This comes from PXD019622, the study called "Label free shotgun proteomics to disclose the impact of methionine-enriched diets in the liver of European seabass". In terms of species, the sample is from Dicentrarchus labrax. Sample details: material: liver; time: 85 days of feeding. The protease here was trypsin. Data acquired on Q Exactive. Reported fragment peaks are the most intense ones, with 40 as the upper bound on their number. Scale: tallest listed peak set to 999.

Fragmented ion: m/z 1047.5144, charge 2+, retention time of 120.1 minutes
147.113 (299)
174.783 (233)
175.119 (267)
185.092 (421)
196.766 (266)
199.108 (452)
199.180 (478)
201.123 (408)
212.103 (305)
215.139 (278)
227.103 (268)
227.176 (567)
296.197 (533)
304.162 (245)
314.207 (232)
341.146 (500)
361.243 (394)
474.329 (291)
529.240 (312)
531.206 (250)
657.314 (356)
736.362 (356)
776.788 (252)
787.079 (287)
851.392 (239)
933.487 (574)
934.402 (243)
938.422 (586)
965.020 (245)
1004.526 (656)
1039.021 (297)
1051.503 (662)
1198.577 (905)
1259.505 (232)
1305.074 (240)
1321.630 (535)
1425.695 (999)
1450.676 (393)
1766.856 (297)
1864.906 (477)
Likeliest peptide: QTPENVNLFLSDEGFVER
Conf.: firm
PTMs: none; Theoretical neutral mass: 2093.0065 Da; Precursor mass error: +3.7 ppm; Matched intensity: 35%; Order not shown by the fragments: Q1-T2, P3-V6, N7-L8, E13-V16
Ion assignments: 175.119 y1; 212.103 b2-H2O; 304.162 y2; 341.146 int. PEN; 736.362 y6; 851.392 y7; 938.422 y8; 1051.503 y9; 1198.577 y10; 1425.695 y12; 1864.906 y16